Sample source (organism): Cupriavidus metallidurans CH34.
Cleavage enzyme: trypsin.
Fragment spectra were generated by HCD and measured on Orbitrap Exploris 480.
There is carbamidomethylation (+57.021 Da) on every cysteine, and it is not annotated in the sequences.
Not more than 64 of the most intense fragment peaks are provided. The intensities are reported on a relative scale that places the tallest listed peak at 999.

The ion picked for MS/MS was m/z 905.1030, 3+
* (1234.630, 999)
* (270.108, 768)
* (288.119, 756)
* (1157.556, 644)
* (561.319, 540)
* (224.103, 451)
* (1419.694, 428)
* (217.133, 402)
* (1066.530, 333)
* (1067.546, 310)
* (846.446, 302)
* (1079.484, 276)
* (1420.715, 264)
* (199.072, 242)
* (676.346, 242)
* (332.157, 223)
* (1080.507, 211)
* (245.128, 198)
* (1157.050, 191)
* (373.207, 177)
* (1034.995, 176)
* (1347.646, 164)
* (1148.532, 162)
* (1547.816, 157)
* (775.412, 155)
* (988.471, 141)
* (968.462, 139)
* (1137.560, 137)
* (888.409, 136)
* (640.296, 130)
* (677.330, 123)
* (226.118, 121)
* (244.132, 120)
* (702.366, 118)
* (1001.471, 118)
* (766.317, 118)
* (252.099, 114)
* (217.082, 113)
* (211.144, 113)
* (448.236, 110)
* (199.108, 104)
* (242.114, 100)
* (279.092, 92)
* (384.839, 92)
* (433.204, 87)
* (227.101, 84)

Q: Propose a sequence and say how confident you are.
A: ESALPFSFGDDKGQPAGYAVDLCLR
Certainty: confident
Not ruled out: none

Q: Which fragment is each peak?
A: 199.072 b2-H2O | 211.144 LP internal | 217.082 b2 | 217.133 PF-CO internal | 226.118 QP internal | 245.128 PF internal | 270.108 b3-H2O | 288.119 b3 | 448.236 y3 | 561.319 y4 | 676.346 y5 | 775.412 y6 | 846.446 y7 | 1034.995 y19²⁺ | 1066.530 y9 | 1137.560 y10 | 1148.532 y21-NH3²⁺ | 1157.050 y21²⁺ | 1234.630 y11 | 1419.694 y13 | 1547.816 y14

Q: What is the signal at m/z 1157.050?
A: m/z 1157.050 corresponds to y21²⁺, i.e. the last 21 residues (PFSFGDDKGQPAGYAVDLCLR), charge 2+.

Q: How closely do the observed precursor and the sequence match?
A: Theory gives m/z 905.1024; the error is then +0.7 ppm.

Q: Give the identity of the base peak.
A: The peak at m/z 1234.630 is assigned to y11, which represents the last 11 residues (PAGYAVDLCLR), charge 1+.